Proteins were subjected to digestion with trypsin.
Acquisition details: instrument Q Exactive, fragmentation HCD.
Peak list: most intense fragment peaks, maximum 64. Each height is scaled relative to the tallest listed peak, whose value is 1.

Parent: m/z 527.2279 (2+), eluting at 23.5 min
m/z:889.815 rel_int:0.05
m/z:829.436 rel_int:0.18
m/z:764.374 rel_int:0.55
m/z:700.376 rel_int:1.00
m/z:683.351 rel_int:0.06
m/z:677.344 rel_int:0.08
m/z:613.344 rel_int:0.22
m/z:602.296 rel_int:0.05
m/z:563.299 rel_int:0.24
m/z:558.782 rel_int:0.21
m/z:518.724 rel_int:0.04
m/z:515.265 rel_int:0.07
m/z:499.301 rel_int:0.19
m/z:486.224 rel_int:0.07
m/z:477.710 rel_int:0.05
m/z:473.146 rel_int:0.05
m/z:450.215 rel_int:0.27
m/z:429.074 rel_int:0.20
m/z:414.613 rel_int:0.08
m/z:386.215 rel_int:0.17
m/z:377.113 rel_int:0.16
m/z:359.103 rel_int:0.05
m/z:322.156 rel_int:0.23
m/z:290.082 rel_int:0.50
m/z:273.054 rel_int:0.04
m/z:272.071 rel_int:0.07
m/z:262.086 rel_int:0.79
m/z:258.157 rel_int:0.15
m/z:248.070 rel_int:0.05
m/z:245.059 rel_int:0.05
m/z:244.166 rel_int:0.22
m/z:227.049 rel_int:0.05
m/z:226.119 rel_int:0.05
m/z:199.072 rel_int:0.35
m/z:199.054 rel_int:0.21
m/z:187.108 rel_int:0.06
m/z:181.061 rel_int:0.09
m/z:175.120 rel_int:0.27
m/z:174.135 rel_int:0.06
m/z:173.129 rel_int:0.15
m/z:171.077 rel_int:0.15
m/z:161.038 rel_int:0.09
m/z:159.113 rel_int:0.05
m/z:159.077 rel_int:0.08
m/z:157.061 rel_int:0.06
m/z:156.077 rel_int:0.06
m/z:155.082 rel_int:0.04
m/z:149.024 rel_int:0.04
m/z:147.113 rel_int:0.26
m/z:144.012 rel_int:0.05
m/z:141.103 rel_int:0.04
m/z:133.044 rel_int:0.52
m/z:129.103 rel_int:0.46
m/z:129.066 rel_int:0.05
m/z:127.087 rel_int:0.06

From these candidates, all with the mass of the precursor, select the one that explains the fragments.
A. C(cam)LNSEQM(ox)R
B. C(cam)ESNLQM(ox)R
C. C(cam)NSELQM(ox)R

Choice B (C(cam)ESNLQM(ox)R).

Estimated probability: 99%
Peak identities: 175.120 y1; 322.156 y2; 450.215 y3; 563.299 y4; 677.344 y5; 764.374 y6; 290.082 b2; 377.113 b3; 258.157 y2-CH4SO; 386.215 y3-CH4SO; 499.301 y4-CH4SO; 613.344 y5-CH4SO; 700.376 y6-CH4SO; 272.071 b2-H2O; 359.103 b3-H2O; 473.146 b4-H2O; 133.044 a1; 262.086 a2